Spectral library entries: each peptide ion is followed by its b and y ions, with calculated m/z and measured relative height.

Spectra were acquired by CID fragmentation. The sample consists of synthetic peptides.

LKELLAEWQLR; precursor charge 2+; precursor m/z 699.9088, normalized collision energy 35
242.186/16% (b2+)
288.203/4% (y2+)
371.229/15% (b3+)
399.242/10% (b7++)
416.262/10% (y3+)
458.256/3% (y7++)
484.313/18% (b4+)
556.311/3% (b9++)
579.319/4% (y9++)
597.397/31% (b5+)
602.341/34% (y4+)
612.853/3% (b10++)
643.367/18% (y10++)
668.434/28% (b6+)
731.383/37% (y5+)
797.477/16% (b7+)
802.421/100% (y6+)
915.505/54% (y7+)
983.556/7% (b8+)
1028.589/33% (y8+)
1111.615/6% (b9+)
1157.631/71% (y9+)
1224.699/8% (b10+)

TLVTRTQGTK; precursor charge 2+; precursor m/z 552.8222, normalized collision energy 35
215.139/27% (b2+)
248.160/5% (y2+)
305.182/14% (y3+)
314.207/5% (b3+)
396.222/11% (y7++)
415.255/6% (b4+)
429.246/3% (b8++)
433.241/6% (y4+)
445.756/100% (y8++)
479.769/3% (b9++)
502.298/32% (y9++)
534.288/25% (y5+)
571.356/11% (b5+)
672.404/9% (b6+)
690.389/14% (y6+)
791.437/68% (y7+)
800.462/29% (b7+)
857.484/16% (b8+)
890.505/92% (y8+)
958.532/27% (b9+)

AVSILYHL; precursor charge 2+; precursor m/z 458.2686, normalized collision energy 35
171.113/25% (b2+)
258.145/7% (b3+)
269.161/4% (y2+)
371.229/11% (b4+)
373.216/6% (y6++)
392.721/14% (b7++)
422.750/6% (y7++)
432.224/23% (y3+)
484.313/16% (b5+)
545.308/21% (y4+)
647.376/3% (b6+)
658.392/9% (y5+)
745.424/100% (y6+)
784.435/11% (b7+)

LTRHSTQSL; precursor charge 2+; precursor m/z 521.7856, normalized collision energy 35
215.139/2% (b2+)
219.134/8% (y2+)
298.169/1% (b5++)
347.193/7% (y3+)
348.693/2% (b6++)
371.240/11% (b3+)
412.722/86% (b7++)
414.720/6% (y7++)
448.240/8% (y4+)
456.238/100% (b8++)
465.244/38% (y8++)
508.299/20% (b4+)
535.272/2% (y5+)
595.331/18% (b5+)
672.331/13% (y6+)
696.379/20% (b6+)
824.437/20% (b7+)
828.432/10% (y7+)
929.480/2% (y8+)

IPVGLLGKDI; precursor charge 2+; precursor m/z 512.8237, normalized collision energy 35
211.144/10% (b2+)
247.129/11% (y2+)
310.213/7% (b3+)
367.234/8% (b4+)
375.224/1% (y3+)
389.763/3% (b8++)
432.245/27% (y4+)
447.276/24% (b9++)
456.282/100% (y9++)
480.318/14% (b5+)
545.329/11% (y5+)
593.402/8% (b6+)
650.424/1% (b7+)
658.413/6% (y6+)
715.435/20% (y7+)
778.519/26% (b8+)
814.503/21% (y8+)
893.545/10% (b9+)
911.556/13% (y9+)

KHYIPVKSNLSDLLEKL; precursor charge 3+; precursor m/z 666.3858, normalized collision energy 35
260.197/3% (y2+)
266.161/3% (b2+)
542.309/10% (b4+)
615.408/8% (y5+)
630.364/3% (y11++)
634.362/5% (b11++)
639.361/5% (b5+)
691.875/5% (b12++)
728.424/23% (y13++)
730.435/3% (y6+)
738.430/5% (b6+)
748.417/5% (b13++)
784.967/15% (y14++)
804.959/15% (b14++)
817.467/8% (y7+)
866.525/38% (b7+)
869.480/36% (b15++)
933.528/10% (b16++)
935.028/100% (y16++)
1131.626/5% (y10+)

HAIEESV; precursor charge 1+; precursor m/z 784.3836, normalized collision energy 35
322.187/25% (b3+)
334.161/5% (y3+)
451.230/48% (b4+)
463.203/2% (y4+)
576.288/22% (y5+)
580.273/100% (b5+)
647.325/5% (y6+)
667.305/85% (b6+)